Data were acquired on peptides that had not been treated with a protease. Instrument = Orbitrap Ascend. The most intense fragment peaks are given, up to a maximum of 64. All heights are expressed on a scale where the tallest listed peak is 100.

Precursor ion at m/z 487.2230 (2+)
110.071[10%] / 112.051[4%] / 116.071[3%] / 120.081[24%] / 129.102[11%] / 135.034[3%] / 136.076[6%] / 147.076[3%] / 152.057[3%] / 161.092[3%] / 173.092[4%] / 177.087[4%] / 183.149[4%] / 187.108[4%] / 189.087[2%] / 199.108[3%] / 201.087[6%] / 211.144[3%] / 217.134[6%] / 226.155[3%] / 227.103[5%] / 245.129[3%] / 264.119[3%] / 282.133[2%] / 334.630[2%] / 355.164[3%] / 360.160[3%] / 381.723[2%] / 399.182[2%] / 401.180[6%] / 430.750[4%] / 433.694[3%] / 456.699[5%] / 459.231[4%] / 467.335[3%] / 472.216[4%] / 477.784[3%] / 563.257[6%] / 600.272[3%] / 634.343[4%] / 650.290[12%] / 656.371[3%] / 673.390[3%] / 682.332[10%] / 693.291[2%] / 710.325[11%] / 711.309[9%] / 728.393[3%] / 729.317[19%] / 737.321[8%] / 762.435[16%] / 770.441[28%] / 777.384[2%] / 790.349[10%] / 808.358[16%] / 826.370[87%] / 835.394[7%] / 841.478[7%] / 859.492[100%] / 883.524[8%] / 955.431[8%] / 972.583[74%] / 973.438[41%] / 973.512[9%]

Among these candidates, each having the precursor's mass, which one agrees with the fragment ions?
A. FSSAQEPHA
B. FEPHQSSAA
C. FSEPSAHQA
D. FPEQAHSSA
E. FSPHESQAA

D.

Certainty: firm, 99%
Peak identities: 826.370 [y8] | 973.438 [precursor] | 120.081 [immonium F] | 729.317 [y7] | 808.358 [y8-H2O] | 650.290 [int(PEQAHS)] | 710.325 [b6] | 682.332 [a6] | 110.071 [immonium H] | 711.309 [y7-H2O] | 217.134 [a2] | 401.180 [y4] | 563.257 [int(PEQAH)] | 177.087 [y2] | 472.216 [y5] | 433.694 [b8-H2O²⁺] | 355.164 [int(PEQ)] | 600.272 [y6] | 264.119 [y3] | 245.129 [b2] | 399.182 [b7²⁺]